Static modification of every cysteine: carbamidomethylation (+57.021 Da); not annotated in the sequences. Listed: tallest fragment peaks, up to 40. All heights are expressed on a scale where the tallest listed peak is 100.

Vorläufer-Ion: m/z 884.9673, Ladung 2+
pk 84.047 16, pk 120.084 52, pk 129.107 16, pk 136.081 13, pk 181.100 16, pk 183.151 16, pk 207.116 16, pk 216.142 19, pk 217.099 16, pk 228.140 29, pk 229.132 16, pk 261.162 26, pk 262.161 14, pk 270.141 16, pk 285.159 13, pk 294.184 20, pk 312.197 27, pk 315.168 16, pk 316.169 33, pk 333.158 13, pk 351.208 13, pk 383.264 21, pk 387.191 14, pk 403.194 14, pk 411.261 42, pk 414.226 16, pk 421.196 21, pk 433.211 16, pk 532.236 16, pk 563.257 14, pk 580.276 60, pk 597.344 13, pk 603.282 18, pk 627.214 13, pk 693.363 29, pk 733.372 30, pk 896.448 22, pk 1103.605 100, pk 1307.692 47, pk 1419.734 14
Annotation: y2 +NK (261.162); y4 +GD (433.211); y5 +F (580.276); y6 +I (693.363); y10 (1103.605); y12 +GF (1307.692); y5-NH3 (563.257); b2-H2O (217.099); b3-H2O (316.169); a2 (207.116); int. VQG (285.159); int. SVQ (315.168); int. QGF (333.158); int. PTIV (411.261); imm. F (120.084)
Candidate: FSVQGFPTIVIFGDNK
Posterior probability: 90%
Molecular formula: C84H125N19O23; Calculated mass: 1767.9196 Da; Precursor error: +0.3 ppm; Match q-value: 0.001; Neutral mass: 1767.920 Da

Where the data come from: The analysed material came from Schistosoma haematobium. Sample conditions: run type: fraction series; strain: Egyptian strain; extract: OFFGEL fraction, trypsin digest; fraction: 9. Proteolytic enzyme: trypsin. Measured on TripleTOF 5600.